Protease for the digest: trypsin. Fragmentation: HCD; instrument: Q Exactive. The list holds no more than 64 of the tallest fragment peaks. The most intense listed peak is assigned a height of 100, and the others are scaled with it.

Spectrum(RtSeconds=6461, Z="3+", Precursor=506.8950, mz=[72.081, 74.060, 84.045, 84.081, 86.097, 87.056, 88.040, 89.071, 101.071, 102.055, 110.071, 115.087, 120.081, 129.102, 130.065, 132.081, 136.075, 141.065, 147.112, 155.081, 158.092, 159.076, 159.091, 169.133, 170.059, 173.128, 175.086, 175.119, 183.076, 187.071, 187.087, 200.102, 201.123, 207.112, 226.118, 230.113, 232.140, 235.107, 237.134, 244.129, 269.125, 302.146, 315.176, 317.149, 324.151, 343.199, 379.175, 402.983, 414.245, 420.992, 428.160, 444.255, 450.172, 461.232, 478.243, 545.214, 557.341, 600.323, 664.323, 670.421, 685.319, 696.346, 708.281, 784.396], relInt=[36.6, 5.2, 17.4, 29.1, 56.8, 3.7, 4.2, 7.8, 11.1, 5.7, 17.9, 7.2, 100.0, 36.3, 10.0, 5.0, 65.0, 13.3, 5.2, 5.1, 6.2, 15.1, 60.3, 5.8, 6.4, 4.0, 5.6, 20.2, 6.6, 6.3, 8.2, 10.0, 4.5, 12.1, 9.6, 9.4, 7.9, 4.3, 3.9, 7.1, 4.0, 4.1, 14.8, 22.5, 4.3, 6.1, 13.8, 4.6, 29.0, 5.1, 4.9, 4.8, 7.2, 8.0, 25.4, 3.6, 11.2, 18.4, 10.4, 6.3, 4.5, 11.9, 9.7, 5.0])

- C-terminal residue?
  R, that is, arginine.

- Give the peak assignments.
  175.12: y1
232.14: y2
379.18: y3
478.24: y4
664.32: y5
244.13: b2
187.09: b3^2
545.21: b5
708.28: b6
158.09: y1-NH3
315.18: y3-CH4SO
414.25: y4-CH4SO
600.32: y5-CH4SO
324.15: y5-NH3^2
226.12: b2-H2O
72.08: imm(V)
84.05: imm(E-H2O)
84.08: imm(K-NH3)
88.04: imm(D)
102.06: imm(E)
120.08: imm(F)
136.08: imm(Y)
159.09: imm(W)

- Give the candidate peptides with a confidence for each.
  KDEDGYFWVM(ox)GR
Conf.: confident, 99%
Other candidates: n/a

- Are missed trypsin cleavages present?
  The chain stayed uncut after K1, which makes 1.